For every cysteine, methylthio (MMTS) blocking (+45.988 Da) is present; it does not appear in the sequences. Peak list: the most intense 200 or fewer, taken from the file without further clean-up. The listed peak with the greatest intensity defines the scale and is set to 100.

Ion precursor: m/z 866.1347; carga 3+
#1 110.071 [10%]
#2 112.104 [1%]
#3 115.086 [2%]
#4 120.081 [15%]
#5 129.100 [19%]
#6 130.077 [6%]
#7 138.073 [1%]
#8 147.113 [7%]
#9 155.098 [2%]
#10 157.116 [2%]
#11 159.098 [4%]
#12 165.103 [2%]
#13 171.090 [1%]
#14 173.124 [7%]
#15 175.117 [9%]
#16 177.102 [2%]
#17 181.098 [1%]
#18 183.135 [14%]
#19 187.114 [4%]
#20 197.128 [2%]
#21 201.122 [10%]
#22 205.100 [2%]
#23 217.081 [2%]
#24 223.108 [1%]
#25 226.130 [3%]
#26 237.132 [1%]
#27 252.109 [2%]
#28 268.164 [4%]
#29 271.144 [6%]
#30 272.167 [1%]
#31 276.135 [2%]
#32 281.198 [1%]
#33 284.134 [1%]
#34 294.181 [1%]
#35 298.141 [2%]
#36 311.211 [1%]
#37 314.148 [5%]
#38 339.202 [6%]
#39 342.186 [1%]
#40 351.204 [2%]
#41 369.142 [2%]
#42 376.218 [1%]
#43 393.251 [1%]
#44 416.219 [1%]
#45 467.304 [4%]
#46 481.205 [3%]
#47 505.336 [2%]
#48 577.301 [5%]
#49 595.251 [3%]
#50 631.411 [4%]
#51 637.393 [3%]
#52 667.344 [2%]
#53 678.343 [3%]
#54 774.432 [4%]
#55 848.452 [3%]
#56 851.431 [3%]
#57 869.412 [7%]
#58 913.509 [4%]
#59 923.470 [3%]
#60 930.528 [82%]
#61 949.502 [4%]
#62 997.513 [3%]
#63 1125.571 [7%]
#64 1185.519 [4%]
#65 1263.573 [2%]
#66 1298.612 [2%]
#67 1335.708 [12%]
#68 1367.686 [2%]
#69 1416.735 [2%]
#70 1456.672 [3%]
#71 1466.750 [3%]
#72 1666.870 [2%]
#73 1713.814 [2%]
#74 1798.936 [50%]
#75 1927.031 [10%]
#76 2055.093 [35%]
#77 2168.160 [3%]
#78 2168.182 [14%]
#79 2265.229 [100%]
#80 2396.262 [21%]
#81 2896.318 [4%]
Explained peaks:
* 120.081 = immonium F
* 175.117 = y1+
* 201.122 = b2+
* 268.164 = int. PIG
* 276.135 = int. QF
* 339.202 = int. PIGA
* 342.186 = int. MPI
* 913.509 = y8-NH3+
* 930.528 = y8+
* 1416.735 = y13+
* 1666.870 = b16+
* 1798.936 = y16+
* 1927.031 = y17+
* 2055.093 = y19+
* 2168.182 = y20+
* 2265.229 = y21+
* 2396.262 = y22+
Leading candidate: VTMPIGAKPWVANVSDPQFVAGRR
Assignment confidence: 90%
Modified residues: none | Calculated monoisotopic mass: 2595.3744 Da | Mass error: +3.0 ppm | Share of listed intensity explained: 62% | Cleavages seen: 9 of 23 | Order not shown by the fragments: V1-T2, G6-A7, P9-V11, A12-D16, P17-R23

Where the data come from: This one is from Acipenser baerii. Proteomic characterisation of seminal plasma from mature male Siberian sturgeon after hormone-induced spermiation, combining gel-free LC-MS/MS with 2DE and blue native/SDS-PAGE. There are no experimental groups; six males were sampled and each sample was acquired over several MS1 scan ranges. Sample conditions: material: seminal plasma; treatment: LH-RH injection. Proteolysis: trypsin. The experiment used Orbitrap Exploris 480 as its mass spectrometer.